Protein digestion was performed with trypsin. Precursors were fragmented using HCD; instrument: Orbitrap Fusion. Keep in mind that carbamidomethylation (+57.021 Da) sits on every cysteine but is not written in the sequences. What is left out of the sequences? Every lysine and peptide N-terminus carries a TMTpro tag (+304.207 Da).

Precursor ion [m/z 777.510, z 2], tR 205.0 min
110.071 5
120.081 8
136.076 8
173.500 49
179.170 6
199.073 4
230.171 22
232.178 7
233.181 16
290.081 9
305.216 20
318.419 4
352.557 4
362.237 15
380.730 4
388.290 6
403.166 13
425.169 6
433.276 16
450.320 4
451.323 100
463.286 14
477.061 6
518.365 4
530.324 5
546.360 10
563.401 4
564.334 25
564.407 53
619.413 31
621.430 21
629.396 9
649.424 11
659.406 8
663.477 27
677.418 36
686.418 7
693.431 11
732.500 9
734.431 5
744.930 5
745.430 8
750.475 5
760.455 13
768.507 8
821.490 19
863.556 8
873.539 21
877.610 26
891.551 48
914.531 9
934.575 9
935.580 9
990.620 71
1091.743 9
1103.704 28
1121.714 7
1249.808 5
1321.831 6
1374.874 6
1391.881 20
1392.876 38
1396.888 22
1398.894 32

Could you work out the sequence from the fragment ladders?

Precursor record: m/z 777.510 | charge 2+ | neutral mass 1553.005 Da.

Here is the y series, read from the C-terminus and starting from water plus a proton (19.018):
y1 451.323: +432.305 = K(+304.21)
y2 564.407: +113.084 = L/I
y3 663.477: +99.070 = V
y5 877.610: +214.133 = possibly L/I + T
y7 1091.743: +214.133 = possibly L/I + T
Step from the final y ion to the whole peptide (MH+): 462.27 = possibly A + S, or G + T, after taking off the terminal +304.21

b ions read from the N-terminal end; the starting point is a proton (1.007):
b1 362.237: +361.230 = G with the terminal +304.21
b2 463.286: +101.049 = T
b3 564.334: +101.048 = T
b4 677.418: +113.084 = L/I
b6 891.551: +214.133 = possibly L/I + T
b7 990.620: +99.069 = V
b8 1103.704: +113.084 = L/I
Between the last b ion and the whole peptide (MH+ - H2O): 432.30 = K(+304.21)

Combined: GTTL<gap 214.133>VLK. These steps give only the mass of each gap. I and L are not distinguished.

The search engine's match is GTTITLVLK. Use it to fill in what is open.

The gap of 214.133 is TL, calculated 214.132.
Calculated mass 1553.005 Da; observed 1553.005 Da.

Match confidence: 0.99
Peak assignments: {"cleaved tag": 305.216, "b1": 362.237, "y1": 451.323, "b2": 463.286, "b3": 564.334, "y2": 564.407, "a4": 649.424, "b4-H2O": 659.406, "y3": 663.477, "b4": 677.418, "b5-H2O": 760.455, "parent-H2O++": 768.507, "a6": 863.556, "b6-H2O": 873.539, "y5": 877.610, "b6": 891.551, "b7": 990.620, "y7": 1091.743, "b8": 1103.704}